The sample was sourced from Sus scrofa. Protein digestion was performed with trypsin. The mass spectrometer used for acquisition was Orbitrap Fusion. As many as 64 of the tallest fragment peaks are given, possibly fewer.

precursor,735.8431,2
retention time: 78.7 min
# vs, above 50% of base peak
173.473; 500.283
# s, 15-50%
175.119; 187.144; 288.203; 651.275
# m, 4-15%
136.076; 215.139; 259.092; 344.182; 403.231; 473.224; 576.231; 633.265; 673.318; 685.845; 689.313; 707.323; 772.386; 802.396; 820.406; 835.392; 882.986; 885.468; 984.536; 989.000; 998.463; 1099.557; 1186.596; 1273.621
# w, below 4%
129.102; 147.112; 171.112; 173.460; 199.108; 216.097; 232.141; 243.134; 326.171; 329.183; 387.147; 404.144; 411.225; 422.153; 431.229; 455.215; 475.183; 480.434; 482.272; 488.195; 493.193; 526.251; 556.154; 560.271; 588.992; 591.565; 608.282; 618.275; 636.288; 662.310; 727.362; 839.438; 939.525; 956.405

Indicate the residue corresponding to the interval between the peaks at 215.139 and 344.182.
A residue mass of 129.043, that of glutamate (E), matches the observed gap of 129.043.

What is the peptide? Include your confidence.
1. TIEEYAIC[Trioxidation]PDLR | strong

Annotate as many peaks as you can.
175.119 y1
288.203 y2
403.231 y3
500.283 y4
651.275 y5
835.392 y7
998.463 y8
215.139 b2
344.182 b3
473.224 b4
636.288 b5
707.323 b6
820.406 b7
482.272 y4-18
633.265 y5-18
326.171 b3-18
455.215 b4-18
618.275 b5-18
689.313 b6-18
802.396 b7-18
187.144 a2
243.134 internal IE
259.092 internal EE
404.144 internal EEY-18
422.153 internal EEY
493.193 internal EEYA
136.076 immonium Y

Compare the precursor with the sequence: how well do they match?
A theoretical m/z of 735.8427 puts the error at +0.6 ppm.

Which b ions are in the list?
b2, b3, b4, b5, b6 and b7.

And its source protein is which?
Phosphoglucomutase 5 (A0A8D1KPQ3), residues 158 to 169; number of other genes with the same peptide: 7.

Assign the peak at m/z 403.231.
The peak at m/z 403.231 belongs to y3, i.e. the last 3 residues (DLR), charge 1+.